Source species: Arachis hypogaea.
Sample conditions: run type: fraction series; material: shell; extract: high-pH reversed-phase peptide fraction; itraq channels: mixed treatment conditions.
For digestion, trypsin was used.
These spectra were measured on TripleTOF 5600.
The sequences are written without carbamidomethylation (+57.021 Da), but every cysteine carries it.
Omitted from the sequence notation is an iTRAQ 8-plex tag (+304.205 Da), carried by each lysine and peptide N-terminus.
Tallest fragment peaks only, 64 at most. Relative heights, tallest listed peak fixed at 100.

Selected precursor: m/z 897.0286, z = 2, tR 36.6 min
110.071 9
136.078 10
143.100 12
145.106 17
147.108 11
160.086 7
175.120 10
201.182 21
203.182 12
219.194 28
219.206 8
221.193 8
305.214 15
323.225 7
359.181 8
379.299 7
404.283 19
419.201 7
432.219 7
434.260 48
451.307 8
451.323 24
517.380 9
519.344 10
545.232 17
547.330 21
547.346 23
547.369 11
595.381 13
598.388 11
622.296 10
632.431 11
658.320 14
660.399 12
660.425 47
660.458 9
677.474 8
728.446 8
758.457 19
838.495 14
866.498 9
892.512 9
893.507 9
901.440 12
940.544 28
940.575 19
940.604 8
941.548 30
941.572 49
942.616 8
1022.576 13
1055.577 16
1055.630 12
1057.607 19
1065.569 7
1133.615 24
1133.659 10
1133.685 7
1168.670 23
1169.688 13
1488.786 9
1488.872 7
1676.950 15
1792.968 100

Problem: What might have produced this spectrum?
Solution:
1) EIIPQFYFK (99%)

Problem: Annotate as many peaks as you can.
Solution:
434.260 b1
660.425 b3
1133.615 y6
451.323 y1
547.346 b2
305.214 cleaved tag
632.431 a3
598.388 y2
136.078 imm Y
519.344 a2

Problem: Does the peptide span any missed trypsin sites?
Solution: No missed sites.